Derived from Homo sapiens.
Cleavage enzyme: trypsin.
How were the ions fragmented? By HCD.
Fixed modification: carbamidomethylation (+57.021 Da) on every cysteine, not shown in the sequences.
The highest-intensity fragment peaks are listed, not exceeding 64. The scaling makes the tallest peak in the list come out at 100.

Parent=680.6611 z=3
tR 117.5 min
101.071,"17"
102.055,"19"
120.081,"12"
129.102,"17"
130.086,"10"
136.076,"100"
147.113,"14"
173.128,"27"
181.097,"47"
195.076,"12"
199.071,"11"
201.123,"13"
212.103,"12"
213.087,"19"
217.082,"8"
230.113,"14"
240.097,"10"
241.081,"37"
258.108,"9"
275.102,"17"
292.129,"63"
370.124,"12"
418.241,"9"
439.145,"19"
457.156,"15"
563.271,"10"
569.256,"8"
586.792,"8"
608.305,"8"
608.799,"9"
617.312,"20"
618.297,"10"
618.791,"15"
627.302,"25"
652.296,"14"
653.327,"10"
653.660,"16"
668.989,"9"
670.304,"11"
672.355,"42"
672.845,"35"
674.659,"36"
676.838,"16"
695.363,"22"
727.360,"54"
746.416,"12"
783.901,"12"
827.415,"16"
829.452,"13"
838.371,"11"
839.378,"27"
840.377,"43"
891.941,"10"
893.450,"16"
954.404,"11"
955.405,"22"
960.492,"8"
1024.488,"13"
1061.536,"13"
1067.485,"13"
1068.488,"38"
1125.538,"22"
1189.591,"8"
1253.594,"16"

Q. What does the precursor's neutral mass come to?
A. Evaluating 3 × (m/z − 1.00728) gives 2038.961 Da.

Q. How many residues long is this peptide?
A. 17 residues.

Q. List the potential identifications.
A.
#1 QEESITVQTMM(+15.99)NTLRDK (0.95)

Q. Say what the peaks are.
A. y(12)^2 = 727.360; b(2)-NH3 = 241.081; precursor-H2O^3 = 674.659; y(10)^2 = 627.302; y(9) = 1125.538; y(12)-CH4SO^2 = 695.363; immonium E = 102.055; a(1) = 101.071; y(1)-H2O = 129.102; y(10) = 1253.594; y(11)^2 = 676.838; y(7) = 893.450; y(14)^2 = 827.415; y(10)-NH3^2 = 618.791; b(4)-NH3 = 457.156; y(1) = 147.113; a(2) = 230.113; y(9)-CH4SO = 1061.536; y(7)-CH4SO = 829.452; y(8) = 1024.488; b(3)-NH3 = 370.124; y(6) = 746.416; y(13)^2 = 783.901; b(6)-H2O = 670.304; y(10)-H2O^2 = 618.297; y(15)^2 = 891.941; b(2)-H2O = 240.097; y(9)^2 = 563.271; y(1)-NH3 = 130.086; b(2) = 258.108; y(3) = 418.241; y(10)-CH4SO = 1189.591; b(5)-H2O = 569.256; y(8)-CH4SO = 960.492

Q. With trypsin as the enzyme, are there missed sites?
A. The count is 1, after R15.